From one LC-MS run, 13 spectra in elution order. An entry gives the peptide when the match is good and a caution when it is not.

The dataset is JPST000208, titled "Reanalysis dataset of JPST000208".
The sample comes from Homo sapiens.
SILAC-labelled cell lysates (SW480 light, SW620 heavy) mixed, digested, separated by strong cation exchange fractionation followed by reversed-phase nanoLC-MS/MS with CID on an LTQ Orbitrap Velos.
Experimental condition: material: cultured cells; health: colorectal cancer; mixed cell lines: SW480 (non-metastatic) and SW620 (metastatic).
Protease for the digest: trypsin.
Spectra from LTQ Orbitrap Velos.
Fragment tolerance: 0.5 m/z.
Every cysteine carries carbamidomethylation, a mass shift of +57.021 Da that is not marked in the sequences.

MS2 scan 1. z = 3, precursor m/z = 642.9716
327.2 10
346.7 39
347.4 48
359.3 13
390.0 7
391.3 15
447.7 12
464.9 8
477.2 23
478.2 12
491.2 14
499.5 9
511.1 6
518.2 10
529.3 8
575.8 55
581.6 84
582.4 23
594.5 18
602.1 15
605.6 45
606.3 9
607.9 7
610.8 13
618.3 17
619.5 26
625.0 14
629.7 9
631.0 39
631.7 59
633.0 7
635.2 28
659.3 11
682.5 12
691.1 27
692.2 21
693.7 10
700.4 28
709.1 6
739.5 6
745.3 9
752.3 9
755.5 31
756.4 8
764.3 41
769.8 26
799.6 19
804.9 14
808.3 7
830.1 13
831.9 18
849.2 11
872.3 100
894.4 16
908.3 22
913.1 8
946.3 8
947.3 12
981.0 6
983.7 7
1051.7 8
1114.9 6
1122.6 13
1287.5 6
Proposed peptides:
1. LASKEESSNSSDSKSQSR | 90%
Labelled peaks: y6²⁺ = 346.7; y3 = 390.0; y8²⁺ = 447.7; b9-H2O²⁺ = 464.9; y4 = 477.2; y9²⁺ = 491.2; b5-H2O = 511.1; b5 = 529.3; y16³⁺ = 581.6; y17³⁺ or y5 = 605.6; b12²⁺ = 618.3; y12²⁺ = 635.2; b7 = 745.3; y14-H2O²⁺ = 755.5; y14²⁺ = 764.3; b15²⁺ = 769.8; y16²⁺ = 872.3; y8 = 894.4; b9 = 946.3

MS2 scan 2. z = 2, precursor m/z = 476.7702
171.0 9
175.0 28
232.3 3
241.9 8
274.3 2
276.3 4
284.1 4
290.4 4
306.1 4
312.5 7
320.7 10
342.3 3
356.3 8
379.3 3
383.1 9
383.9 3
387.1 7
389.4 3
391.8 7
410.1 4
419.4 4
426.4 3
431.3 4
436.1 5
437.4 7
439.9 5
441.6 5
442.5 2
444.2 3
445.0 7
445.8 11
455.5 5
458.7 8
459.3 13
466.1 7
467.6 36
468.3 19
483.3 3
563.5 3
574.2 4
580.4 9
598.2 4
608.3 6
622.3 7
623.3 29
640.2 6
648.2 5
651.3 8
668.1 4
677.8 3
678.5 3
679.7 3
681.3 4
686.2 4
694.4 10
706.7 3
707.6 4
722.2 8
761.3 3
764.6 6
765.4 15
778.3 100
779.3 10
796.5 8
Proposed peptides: no reliable match

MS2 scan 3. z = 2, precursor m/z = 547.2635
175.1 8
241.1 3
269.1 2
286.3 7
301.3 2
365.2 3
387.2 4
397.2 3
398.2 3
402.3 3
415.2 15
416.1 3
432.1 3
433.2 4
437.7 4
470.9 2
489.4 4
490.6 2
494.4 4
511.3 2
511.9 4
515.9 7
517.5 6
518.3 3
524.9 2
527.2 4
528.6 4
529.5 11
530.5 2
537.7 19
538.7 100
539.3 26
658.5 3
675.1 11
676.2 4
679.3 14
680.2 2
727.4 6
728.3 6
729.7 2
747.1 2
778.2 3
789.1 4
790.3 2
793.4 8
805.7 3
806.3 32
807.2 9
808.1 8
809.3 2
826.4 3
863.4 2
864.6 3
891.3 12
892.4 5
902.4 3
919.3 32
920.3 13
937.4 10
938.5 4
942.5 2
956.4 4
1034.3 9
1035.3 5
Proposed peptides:
1. REEEMMIR | 90%
Labelled peaks: y1 = 175.1; b2-NH3 = 269.1; a3 = 387.2; b3-H2O = 397.2; y3-NH3 = 402.3; b3 = 415.2; b3 isotope = 416.1; b4-NH3 = 527.2; b5 = 675.1; b5 isotope = 676.2; y5 = 679.3; y5 isotope = 680.2; b6 = 806.3; b6 isotope = 807.2; a7 = 891.3; b7-NH3 = 902.4; b7 = 919.3; b7 isotope = 920.3; y7 = 937.4; y7 isotope = 938.5

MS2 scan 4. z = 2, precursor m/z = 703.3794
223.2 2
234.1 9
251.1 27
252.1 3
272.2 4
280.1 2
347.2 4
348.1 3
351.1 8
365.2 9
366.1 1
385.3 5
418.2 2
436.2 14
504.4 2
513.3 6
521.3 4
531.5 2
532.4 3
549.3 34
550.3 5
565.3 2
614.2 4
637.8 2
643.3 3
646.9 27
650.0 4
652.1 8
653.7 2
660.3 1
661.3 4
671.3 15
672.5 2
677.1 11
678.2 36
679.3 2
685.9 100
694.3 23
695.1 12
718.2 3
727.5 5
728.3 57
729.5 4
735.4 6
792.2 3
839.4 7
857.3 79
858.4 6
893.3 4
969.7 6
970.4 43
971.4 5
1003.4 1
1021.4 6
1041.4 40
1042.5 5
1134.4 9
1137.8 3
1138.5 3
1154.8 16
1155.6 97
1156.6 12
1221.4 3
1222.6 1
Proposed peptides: not identified

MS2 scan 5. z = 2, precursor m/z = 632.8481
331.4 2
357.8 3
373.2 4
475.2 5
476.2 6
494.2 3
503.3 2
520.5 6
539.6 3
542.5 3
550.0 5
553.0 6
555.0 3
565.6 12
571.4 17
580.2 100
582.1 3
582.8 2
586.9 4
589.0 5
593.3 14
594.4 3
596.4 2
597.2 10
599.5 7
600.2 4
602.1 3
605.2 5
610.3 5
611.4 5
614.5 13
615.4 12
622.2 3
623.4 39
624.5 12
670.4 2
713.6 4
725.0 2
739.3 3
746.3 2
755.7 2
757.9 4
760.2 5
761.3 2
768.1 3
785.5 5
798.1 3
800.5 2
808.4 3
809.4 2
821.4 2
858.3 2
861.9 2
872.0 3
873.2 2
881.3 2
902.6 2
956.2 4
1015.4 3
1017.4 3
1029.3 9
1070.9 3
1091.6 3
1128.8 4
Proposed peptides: unidentified

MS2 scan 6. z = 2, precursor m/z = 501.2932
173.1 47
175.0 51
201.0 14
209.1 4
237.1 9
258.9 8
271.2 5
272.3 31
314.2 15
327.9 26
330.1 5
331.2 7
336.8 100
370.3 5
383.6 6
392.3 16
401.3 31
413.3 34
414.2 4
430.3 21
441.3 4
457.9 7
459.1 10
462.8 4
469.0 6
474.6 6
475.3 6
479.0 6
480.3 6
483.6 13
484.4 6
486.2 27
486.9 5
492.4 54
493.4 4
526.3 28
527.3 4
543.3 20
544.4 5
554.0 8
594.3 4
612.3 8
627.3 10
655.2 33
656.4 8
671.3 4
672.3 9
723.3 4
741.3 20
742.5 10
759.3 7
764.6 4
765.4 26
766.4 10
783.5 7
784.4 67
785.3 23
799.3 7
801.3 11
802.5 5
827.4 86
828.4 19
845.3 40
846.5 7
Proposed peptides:
1. SIEEIVRR | 99%
Labelled peaks: a2 = 173.1; y1 = 175.0; b2 = 201.0; y4²⁺ = 272.3; b3 = 330.1; y2 = 331.2; y5²⁺ = 336.8; y6-H2O²⁺ = 392.3; y6²⁺ = 401.3; y3 = 430.3; b4 = 459.1; precursor-H2O²⁺ = 492.4; y4-NH3 = 526.3; y4-NH3 isotope = 527.3; y4 = 543.3; y4 isotope = 544.4; b6 = 671.3; y5 = 672.3; y6-NH3 = 784.4; y6-NH3 isotope = 785.3; y6 = 801.3; y6 isotope = 802.5; b7 = 827.4; b7 isotope = 828.4

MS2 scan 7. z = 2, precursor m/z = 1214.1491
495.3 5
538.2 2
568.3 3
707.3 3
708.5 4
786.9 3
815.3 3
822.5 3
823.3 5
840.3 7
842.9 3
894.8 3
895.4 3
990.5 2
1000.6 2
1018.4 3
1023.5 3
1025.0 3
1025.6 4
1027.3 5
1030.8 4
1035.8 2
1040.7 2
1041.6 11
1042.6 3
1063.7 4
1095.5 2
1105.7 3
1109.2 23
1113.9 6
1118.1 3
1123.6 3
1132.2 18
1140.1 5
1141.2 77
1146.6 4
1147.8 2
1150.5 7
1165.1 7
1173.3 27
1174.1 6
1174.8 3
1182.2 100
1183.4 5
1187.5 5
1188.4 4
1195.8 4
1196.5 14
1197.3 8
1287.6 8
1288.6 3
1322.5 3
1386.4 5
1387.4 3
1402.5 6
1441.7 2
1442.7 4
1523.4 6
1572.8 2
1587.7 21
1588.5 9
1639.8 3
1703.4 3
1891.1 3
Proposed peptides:
1. SNTPILVDGKDVM(ox)PEVNKVLDK | 90%
Labelled peaks: b5-H2O = 495.3; b7-H2O = 707.3; y7 = 815.3; b8-NH3 = 823.3; b8 = 840.3; y9-H2O = 1023.5; b10 = 1025.6; y9 = 1041.6; y9 isotope = 1042.6; b21-H2O²⁺ = 1132.2; b21²⁺ = 1141.2; y11 = 1287.6; y11 isotope = 1288.6; b13 = 1386.4; b13 isotope = 1387.4; y12 = 1402.5; y14 = 1587.7

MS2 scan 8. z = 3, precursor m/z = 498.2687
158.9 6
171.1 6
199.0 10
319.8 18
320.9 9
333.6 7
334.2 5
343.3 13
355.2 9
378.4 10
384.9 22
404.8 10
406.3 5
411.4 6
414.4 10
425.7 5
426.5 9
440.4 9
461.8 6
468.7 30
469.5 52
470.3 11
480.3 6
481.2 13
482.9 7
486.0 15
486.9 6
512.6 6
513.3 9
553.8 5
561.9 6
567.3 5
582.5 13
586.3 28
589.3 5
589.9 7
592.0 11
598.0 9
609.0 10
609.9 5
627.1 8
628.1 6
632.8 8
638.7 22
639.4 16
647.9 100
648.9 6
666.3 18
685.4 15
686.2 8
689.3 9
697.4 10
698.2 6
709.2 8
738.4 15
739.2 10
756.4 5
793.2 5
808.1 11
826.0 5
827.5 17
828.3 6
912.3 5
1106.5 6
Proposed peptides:
1. DQEALQAAFLKMK | 99%
Labelled peaks: b6²⁺ = 343.3; b3-H2O = 355.2; y7²⁺ = 404.8; y3 = 406.3; b8²⁺ = 414.4; y8²⁺ = 468.7; y5 = 666.3; b6 = 685.4; b6 isotope = 686.2; y12²⁺ = 689.3; b7-H2O = 738.4; b7 = 756.4; b8 = 827.5; b8 isotope = 828.3

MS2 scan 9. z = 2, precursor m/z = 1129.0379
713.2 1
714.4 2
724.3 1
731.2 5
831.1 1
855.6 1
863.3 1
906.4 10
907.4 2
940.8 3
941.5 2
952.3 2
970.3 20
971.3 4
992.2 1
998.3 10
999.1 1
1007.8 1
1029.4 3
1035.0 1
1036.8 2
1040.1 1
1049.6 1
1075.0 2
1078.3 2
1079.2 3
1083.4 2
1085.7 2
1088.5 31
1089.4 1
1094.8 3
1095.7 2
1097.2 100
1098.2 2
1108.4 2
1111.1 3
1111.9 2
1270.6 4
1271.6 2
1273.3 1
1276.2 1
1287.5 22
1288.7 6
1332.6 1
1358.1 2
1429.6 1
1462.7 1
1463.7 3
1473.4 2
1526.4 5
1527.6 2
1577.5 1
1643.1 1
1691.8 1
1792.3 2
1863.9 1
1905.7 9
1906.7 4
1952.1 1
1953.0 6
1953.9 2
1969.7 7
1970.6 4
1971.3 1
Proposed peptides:
1. CSVIRDSLLQDGEFSM(ox)DLR | 90%
Labelled peaks: b6-NH3 = 714.4; b6 = 731.2; y8 = 970.3; y8 isotope = 971.3; b11-NH3 = 1270.6; b11-NH3 isotope = 1271.6; b11 = 1287.5; b17 = 1969.7; b17 isotope = 1970.6

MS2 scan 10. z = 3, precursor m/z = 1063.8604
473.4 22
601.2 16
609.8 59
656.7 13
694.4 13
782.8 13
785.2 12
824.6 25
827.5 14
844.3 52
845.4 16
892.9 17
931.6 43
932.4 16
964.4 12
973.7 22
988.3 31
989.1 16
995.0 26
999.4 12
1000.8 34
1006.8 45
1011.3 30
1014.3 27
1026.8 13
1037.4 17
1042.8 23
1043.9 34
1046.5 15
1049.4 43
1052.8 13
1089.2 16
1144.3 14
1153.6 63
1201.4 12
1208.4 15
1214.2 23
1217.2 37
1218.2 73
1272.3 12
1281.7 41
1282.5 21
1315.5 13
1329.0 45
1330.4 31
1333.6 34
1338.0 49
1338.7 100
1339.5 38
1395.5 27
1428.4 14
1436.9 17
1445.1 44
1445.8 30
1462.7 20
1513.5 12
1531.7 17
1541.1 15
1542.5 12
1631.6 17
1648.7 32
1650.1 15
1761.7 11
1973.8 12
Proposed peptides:
1. TAQTILEKEAEDVIWEDSASENQEGLRK | 99%
Labelled peaks: y4 = 473.4; y11²⁺ = 609.8; y14²⁺ = 824.6; y7-NH3 = 827.5; y7 = 844.3; y7 isotope = 845.4; y17²⁺ = 988.3; y26³⁺ = 1006.8; b9 = 1014.3; y18²⁺ = 1052.8; y11-NH3 = 1201.4; y21²⁺ = 1217.2; y22²⁺ = 1281.7; y12-H2O = 1315.5; y12 = 1333.6; y23²⁺ = 1338.0; b13 = 1428.4; y25²⁺ = 1445.1; y13 = 1462.7; y14 = 1648.7; y15 = 1761.7

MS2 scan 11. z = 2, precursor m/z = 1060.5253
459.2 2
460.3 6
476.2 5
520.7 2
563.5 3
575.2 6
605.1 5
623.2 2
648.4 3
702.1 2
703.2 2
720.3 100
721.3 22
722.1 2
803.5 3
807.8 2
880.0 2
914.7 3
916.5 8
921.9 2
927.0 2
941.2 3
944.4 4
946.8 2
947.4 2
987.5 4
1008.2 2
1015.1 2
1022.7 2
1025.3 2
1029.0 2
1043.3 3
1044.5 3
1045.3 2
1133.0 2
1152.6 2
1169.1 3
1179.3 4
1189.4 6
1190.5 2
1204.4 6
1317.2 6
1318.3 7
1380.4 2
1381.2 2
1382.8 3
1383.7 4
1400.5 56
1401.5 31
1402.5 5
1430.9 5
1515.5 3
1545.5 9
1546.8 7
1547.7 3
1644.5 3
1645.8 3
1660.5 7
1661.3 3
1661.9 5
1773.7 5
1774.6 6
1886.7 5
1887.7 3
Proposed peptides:
1. FGRDEDPVCLQLDDILSK | 99%
Labelled peaks: y4 = 460.3; b4 = 476.2; y5 = 575.2; b5 = 605.1; b6-H2O = 702.1; b6-NH3 = 703.2; b6 = 720.3; b6 isotope = 721.3; y7 = 803.5; b8 = 916.5; y9 = 1044.5; b10 = 1189.4; b10 isotope = 1190.5; y10 = 1204.4; y12-NH3 = 1383.7; y12 = 1400.5; y12 isotope = 1401.5; b13 = 1545.5; b14 = 1660.5; b15 = 1773.7; b15 isotope = 1774.6; b16 = 1886.7; b16 isotope = 1887.7

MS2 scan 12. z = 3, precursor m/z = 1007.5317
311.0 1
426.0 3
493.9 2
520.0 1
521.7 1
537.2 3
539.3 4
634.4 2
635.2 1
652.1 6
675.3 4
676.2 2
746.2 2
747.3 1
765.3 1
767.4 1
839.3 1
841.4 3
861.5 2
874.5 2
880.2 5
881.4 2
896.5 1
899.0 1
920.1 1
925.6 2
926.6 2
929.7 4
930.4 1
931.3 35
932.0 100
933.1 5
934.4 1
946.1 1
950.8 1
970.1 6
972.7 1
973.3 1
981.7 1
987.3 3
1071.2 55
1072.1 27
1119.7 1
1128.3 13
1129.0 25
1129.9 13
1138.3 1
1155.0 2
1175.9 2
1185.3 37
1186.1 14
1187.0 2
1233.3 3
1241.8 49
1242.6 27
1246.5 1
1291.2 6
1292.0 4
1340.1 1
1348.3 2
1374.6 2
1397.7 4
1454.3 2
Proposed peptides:
1. IDPNVLLDPADEKLLEEEIQAPTSSKR | 99%
Labelled peaks: b5 = 539.3; b6 = 652.1; y6 = 675.3; y6 isotope = 676.2; b8 = 880.2; b8 isotope = 881.4; y16²⁺ = 929.7; y25³⁺ = 931.3; y9 = 987.3; y19²⁺ = 1071.2; y20²⁺ = 1128.3; y21²⁺ = 1185.3; y22²⁺ = 1241.8; y23²⁺ = 1291.2; y12 = 1374.6; y26²⁺ = 1454.3

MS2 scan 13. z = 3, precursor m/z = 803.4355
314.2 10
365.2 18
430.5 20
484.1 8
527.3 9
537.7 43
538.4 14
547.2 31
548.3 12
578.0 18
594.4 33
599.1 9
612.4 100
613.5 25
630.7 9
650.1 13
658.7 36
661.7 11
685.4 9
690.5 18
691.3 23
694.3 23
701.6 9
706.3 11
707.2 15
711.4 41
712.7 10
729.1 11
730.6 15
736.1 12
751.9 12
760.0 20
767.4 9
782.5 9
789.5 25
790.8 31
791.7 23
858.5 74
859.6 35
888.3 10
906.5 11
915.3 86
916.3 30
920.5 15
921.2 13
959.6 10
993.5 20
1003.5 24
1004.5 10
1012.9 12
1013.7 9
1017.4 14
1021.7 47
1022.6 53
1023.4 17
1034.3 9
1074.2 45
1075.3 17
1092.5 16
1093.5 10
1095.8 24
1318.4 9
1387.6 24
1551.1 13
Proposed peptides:
1. (pyro)-QISQEHTPVALEAYFVPLVKR | 90%
Labelled peaks: b10²⁺ = 537.7; b11²⁺ = 594.4; y5 = 612.4; y5 isotope = 613.5; b12²⁺ = 658.7; b13-H2O²⁺ = 685.4; b6 = 706.3; y6 = 711.4; y7 = 858.5; y7 isotope = 859.6; y16²⁺ = 920.5; b9 or y8-H2O = 1003.5; y8 = 1021.7; y9 or y19²⁺ = 1092.5; b13 = 1387.6